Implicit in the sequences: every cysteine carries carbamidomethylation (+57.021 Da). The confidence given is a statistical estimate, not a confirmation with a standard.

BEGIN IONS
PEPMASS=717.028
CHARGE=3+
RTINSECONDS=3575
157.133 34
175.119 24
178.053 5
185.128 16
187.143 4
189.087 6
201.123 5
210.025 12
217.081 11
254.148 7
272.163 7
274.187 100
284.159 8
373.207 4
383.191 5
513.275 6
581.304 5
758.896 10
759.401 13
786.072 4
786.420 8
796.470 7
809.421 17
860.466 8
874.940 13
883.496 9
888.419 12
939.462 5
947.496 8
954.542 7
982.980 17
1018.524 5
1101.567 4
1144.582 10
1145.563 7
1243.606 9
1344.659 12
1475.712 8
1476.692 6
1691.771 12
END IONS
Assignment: ALSEMTGNALPYDRIQDVR
Conf.: fairly confident
Modifications: none
Explained intensity: 66%
Organism: Dreissena polymorpha
Measured neutral mass: 2148.062 Da
Residues whose order the peaks leave open: A1-L2, G7-L10, P11-D17
Fragment annotation: 274.187 [y2], 157.133 [a2], 175.119 [y1], 982.980 [y17²⁺], 809.421 [y14²⁺], 185.128 [b2], 874.940 [y15²⁺], 759.401 [y13²⁺ iso1], 217.081 [int(SE)], 1144.582 [y9-NH3], 758.896 [y13²⁺], 254.148 [b3-H2O], 272.163 [b3], 189.087 [int(SE-CO)], 513.275 [int(DRIQ)], 581.304 [y9²⁺], 201.123 [int(LS)], 939.462 [y16²⁺], 383.191 [b4-H2O]

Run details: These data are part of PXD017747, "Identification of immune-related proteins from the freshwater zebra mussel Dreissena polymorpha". Sample origin: Dreissena polymorpha. Proteolysis was carried out with trypsin. The instrument was Q Exactive HF.